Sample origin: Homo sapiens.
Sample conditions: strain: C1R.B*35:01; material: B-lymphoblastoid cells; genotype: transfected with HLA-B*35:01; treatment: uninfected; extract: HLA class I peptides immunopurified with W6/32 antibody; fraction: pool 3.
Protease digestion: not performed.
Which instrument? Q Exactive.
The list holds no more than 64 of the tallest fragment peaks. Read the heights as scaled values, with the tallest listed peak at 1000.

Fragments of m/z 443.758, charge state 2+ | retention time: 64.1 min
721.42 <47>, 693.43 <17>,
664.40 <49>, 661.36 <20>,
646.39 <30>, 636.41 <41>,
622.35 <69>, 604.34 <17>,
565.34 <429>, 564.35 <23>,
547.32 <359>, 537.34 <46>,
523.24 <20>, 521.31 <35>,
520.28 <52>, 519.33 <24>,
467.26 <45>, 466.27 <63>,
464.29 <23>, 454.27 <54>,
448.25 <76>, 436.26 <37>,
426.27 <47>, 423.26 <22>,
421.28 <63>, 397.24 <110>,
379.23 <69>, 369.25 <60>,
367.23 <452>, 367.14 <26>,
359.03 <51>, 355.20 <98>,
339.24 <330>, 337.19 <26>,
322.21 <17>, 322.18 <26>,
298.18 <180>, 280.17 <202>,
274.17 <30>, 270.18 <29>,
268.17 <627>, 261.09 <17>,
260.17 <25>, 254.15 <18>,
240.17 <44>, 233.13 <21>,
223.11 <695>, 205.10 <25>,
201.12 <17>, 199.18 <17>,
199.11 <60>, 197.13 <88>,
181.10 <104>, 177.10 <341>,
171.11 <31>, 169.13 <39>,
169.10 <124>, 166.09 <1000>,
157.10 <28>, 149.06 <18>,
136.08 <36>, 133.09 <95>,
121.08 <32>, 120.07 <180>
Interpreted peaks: 166.09 -> y(1), 223.11 -> y(2), 322.18 -> y(3), 520.28 -> y(5), 197.13 -> b(2), 268.17 -> b(3), 367.23 -> b(4), 464.29 -> b(5), 565.34 -> b(6), 664.40 -> b(7), 721.42 -> b(8), 205.10 -> y(2)-H2O, 547.32 -> b(6)-H2O, 646.39 -> b(7)-H2O, 169.13 -> a(2), 240.17 -> a(3), 339.24 -> a(4), 537.34 -> a(6), 636.41 -> a(7), 693.43 -> a(8), 157.10 -> internal VG, 169.10 -> internal PA, 171.11 -> internal AV, 181.10 -> internal PT-H2O, 199.11 -> internal PT, 201.12 -> internal TV, 280.17 -> internal VPT-H2O, 298.18 -> internal VPT, 355.20 -> internal PTVG, 397.24 -> internal VPTV, 466.27 -> internal PAVPT
Hits:
#1 VPAVPTVGF 0.98
Chemical formula: C43H67N9O11; Cleavages seen: 7 of 8; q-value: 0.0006; From protein: ADP-ribosylation factor-like protein 17 (ARL17A, Q8IVW1); Protein positions: 43-51